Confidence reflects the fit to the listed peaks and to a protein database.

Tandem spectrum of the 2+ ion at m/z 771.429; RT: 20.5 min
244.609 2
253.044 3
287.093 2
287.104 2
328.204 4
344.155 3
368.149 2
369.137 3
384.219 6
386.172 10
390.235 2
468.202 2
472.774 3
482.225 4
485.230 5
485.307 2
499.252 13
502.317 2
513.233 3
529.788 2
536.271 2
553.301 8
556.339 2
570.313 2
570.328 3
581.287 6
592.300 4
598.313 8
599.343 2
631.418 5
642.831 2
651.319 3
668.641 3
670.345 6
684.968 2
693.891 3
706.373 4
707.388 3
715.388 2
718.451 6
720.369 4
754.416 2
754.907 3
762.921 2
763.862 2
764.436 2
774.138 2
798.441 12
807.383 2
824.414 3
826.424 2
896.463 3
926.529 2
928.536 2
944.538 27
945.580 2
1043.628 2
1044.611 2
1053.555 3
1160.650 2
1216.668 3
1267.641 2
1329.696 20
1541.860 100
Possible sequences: {"IVNGDVPESLKDKK": "99%"}
Mods: none | Formula: C67H116N18O23 | Theoretical neutral mass: 1540.8461 Da | Cleavages seen: 8 of 13 | Protein match: Chaperone protein ClpB (clpB, Q9A9T4) | Location: 223-236
Fragment annotation: [(1541.860, "prec"), (944.538, "y8"), (1329.696, "y12"), (499.252, "b5"), (598.313, "b6"), (581.287, "b6-17"), (718.451, "y6"), (384.219, "b4"), (631.418, "y5"), (482.225, "b5-17"), (706.373, "y13-17^2"), (472.774, "y8^2"), (570.328, "a6"), (824.414, "b8"), (762.921, "prec-17^2"), (1043.628, "y9"), (390.235, "y3"), (807.383, "b8-17"), (1267.641, "b12"), (926.529, "y8-18"), (485.307, "int. LKDK")]

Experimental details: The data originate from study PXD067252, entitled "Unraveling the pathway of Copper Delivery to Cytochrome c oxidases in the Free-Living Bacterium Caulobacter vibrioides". Source organism: Caulobacter vibrioides NA1000. Experimental condition: strain: NA1000; material: whole cells. The peptides come from proteins digested with trypsin. Acquired on timsTOF Pro.